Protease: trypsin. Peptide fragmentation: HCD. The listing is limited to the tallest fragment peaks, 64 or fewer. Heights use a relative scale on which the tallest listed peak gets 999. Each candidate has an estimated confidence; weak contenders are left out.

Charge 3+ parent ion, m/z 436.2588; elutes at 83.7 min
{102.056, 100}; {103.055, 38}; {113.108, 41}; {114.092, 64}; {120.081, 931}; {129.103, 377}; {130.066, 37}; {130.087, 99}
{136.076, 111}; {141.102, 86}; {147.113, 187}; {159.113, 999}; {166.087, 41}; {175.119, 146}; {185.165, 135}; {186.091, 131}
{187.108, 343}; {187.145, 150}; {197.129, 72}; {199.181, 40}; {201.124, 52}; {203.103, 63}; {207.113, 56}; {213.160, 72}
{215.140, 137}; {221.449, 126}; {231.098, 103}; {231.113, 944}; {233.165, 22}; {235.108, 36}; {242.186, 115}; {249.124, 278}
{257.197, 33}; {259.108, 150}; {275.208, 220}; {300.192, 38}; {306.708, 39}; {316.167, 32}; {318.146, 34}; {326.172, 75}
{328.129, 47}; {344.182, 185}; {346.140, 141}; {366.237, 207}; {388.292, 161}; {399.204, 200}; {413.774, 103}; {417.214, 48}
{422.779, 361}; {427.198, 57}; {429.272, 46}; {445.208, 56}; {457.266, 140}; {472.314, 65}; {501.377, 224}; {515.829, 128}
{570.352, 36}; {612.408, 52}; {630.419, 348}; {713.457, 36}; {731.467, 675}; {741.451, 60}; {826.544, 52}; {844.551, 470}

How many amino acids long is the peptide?
11 residues in total.

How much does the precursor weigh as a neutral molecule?
Using (m/z − 1.00728) × 3, the mass is 1305.755 Da.

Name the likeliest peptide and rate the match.
  EFSVLTELLKK [99%]

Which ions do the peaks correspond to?
a1 at 102.056; imm(F) at 120.081; y1-H2O at 129.103; y1-NH3 at 130.087; y1 at 147.113; int SV-CO at 159.113; int VL-CO at 185.165; int SV at 187.108; int LT-CO at 187.145; int LT-H2O at 197.129; int TE-CO at 203.103; int FS-CO at 207.113; int VL at 213.160; int LT at 215.140; int TE at 231.098; int FS at 235.108; int LK at 242.186; a2 at 249.124; y2-H2O at 257.197; b2-H2O at 259.108; y2 at 275.208; int SVL at 300.192; y5-H2O²⁺ at 306.708; int LTE-H2O at 326.172; int LTE at 344.182; b3-H2O at 346.140; y6²⁺ at 366.237; y3 at 388.292; y7-H2O²⁺ at 413.774; y7²⁺ at 422.779; b4-H2O at 445.208; int LTEL at 457.266; y8²⁺ at 472.314; y4 at 501.377; y9²⁺ at 515.829; y5-H2O at 612.408; y5 at 630.419; y6-H2O at 713.457; y6 at 731.467; y7-H2O at 826.544; y7 at 844.551

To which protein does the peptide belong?
Zinc finger ZZ-type and EF-hand domain-containing protein 1 (ZZEF1, O43149), residues 1057 to 1067.

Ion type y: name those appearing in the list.
y1, y2, y3, y4, y5, y6, y7, y8 and y9.

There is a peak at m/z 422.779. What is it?
That's y7²⁺ at m/z 422.779, in other words the last 7 residues (LTELLKK), charge 2+.